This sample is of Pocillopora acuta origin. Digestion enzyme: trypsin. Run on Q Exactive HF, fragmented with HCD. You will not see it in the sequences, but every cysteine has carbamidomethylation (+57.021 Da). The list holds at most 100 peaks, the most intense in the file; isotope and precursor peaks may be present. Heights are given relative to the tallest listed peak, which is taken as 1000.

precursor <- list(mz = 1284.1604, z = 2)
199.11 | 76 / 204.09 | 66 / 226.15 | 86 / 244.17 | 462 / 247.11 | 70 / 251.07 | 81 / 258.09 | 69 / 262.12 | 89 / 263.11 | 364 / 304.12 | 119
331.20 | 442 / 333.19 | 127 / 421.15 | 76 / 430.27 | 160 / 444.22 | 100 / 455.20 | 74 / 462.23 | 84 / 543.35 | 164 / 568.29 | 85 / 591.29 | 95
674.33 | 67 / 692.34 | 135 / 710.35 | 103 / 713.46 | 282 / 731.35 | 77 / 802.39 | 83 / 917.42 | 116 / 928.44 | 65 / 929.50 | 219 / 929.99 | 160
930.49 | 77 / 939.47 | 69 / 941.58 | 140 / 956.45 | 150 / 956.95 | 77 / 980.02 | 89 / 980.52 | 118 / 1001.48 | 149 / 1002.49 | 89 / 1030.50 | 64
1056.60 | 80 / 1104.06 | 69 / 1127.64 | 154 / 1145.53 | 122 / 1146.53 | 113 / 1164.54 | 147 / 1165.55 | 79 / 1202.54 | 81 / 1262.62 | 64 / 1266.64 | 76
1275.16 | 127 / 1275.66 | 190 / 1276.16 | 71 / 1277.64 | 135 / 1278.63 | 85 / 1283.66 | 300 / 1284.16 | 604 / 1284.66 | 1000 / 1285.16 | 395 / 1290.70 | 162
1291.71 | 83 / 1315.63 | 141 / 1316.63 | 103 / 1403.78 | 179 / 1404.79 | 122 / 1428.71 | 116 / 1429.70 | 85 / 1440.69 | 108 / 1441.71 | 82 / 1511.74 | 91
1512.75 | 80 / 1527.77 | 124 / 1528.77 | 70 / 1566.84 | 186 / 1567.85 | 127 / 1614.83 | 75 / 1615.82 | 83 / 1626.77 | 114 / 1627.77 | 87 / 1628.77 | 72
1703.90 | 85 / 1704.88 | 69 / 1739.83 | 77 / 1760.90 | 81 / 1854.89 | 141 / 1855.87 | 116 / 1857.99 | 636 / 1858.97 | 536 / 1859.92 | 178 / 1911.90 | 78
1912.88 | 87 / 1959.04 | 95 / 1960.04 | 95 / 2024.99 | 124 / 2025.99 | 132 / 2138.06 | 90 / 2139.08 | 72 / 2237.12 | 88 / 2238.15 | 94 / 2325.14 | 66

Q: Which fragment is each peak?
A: 244.17 is y2 +PK, 331.20 is y3 +S, 430.27 is y4 +V, 543.35 is y5 +I, 713.46 is y7 +GI, 941.58 is y9 +LD, 1056.60 is y10 +D, 1127.64 is y11 +A, 1290.70 is y12 +Y, 1403.78 is y13 +L, 1566.84 is y14 +Y, 1703.90 is y15 +H, 1760.90 is y16 +G, 1857.99 is y17 +P, 929.50 is y17 2+, 1959.04 is y18 +T, 980.02 is y18 2+, 1104.06 is y20 2+ +TF, 262.12 is b3 +FGG, 462.23 is b5 +VT, 710.35 is b7 +FT, 1001.48 is b10 +PGH, 1164.54 is b11 +Y, 1277.64 is b12 +L, 1440.69 is b13 +Y, 1511.74 is b14 +A, 1626.77 is b15 +D, 1739.83 is b16 +L, 1854.89 is b17 +D, 1911.90 is b18 +G, 956.45 is b18 2+, 2024.99 is b19 +I, 2138.06 is b20 +I, 2237.12 is b21 +V, 226.15 is y2-H2O, 444.22 is b5-H2O, 591.29 is b6-H2O, 692.34 is b7-H2O, 1275.16 is precursor-H2O 2+, 199.11 is int(TP), 455.20 is int(PGHY), 568.29 is int(PGHYL), 731.35 is int(PGHYLY), 929.99 is y17 2+ iso1, 930.49 is y17 2+ iso2, 956.95 is b18 2+ iso1, 980.52 is y18 2+ iso1, 1165.55 is b11 iso1, 1275.66 is precursor-H2O 2+ iso1, 1276.16 is precursor-H2O 2+ iso2, 1278.63 is b12 iso1, 1291.71 is y12 iso1, 1512.75 is b14 iso1, 1567.85 is y14 iso1, 1627.77 is b15 iso1, 1628.77 is b15 iso2, 1960.04 is y18 iso1, 2025.99 is b19 iso1, 2139.08 is b20 iso1

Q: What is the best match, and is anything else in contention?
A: FGGVTFTPGHYLYADLDGIIVSPK - firm

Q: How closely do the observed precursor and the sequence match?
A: The m/z should be 1284.1627 in theory, so the error is -1.8 ppm.

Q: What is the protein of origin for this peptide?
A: 4-hydroxy-4-methyl-2-oxoglutarate aldolase (pdam_00020932, A0A3M6TYS9, Pocillopora damicornis), residues 184 to 207; it is shared, with other genes numbering 1.

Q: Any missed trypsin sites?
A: Missed sites: 0.